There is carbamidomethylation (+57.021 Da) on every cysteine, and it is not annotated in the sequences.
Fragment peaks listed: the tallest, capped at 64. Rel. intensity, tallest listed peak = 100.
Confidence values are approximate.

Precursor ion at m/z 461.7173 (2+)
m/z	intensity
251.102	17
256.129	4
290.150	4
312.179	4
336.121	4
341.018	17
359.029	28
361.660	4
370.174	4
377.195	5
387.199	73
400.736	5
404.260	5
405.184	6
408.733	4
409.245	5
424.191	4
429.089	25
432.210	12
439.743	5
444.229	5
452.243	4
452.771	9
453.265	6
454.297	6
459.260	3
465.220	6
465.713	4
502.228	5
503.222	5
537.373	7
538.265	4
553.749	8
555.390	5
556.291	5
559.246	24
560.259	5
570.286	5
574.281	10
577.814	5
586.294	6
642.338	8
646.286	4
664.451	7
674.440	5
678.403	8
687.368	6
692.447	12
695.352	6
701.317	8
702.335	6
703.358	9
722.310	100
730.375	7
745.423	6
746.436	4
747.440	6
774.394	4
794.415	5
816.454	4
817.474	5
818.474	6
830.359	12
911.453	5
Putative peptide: TVYGDPDR
Estimated confidence: 99%
Theoretical neutral mass: 921.4192 Da | Matched intensity: 36%
Ion assignments:
- 290.150: y2
- 336.121: int. YGD
- 361.660: y6(2+)
- 370.174: y3-NH3
- 387.199: y3
- 502.228: y4
- 559.246: y5
- 722.310: y6

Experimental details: Species: Myxococcus xanthus. Sample details: material: cells; treatment: biotin 100 µM and cephalexin 35 µg/ml; time: 4 h; medium: 1% CTT liquid medium; extract: streptavidin enrichment of biotinylated proteins, on-bead tryptic digest. Peptides were produced with trypsin as the protease. The peptide ions were fragmented by HCD; the mass spectrometer was Orbitrap Exploris 480.